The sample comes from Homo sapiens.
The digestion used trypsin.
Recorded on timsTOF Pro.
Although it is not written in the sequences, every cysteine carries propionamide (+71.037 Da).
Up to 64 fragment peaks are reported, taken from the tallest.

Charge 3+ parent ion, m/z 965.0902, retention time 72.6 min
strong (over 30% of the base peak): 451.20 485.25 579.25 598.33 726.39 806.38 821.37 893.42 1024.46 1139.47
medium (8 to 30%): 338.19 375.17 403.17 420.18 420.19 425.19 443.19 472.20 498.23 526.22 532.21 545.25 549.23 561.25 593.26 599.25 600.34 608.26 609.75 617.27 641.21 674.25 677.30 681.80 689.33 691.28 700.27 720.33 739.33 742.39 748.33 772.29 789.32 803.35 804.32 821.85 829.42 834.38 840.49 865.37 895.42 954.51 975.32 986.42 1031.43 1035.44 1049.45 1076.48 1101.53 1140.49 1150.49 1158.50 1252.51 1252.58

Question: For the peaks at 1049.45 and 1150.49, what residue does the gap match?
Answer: Measured gap 101.04 versus residue mass 101.05: a match to threonine (T).

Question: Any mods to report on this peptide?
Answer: Yes. Reportable: oxidation on M8 and oxidation on M23.

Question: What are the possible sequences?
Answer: EAQNTCAM(+15.99)LTTFNEIDMSNIQEM(+15.99)R
Reliability: confident
Runners-up: nothing close

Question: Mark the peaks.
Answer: 451.20 -> y3 +EM(+15.99)R, 579.25 -> y4 +Q, 806.38 -> y6 +NI, 893.42 -> y7 +S, 1024.46 -> y8 +M, 1139.47 -> y9 +D, 1252.58 -> y10 +I, 748.33 -> y12++ +NE, 821.85 -> y13++ +F, 443.19 -> b4, 789.32 -> b7 +TCA, 1049.45 -> b9 +M(+15.99)L, 1150.49 -> b10 +T, 561.25 -> y4-H2O, 742.39 -> y6-CH4SO, 829.42 -> y7-CH4SO, 739.33 -> y12-H2O++, 425.19 -> b4-H2O, 526.22 -> b5-H2O, 700.27 -> b6-H2O, 772.29 -> b7-NH3, 1031.43 -> b9-H2O, 472.20 -> int NEID

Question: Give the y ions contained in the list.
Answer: y3, y4, y6, y7, y8, y9, y10, y12 and y13.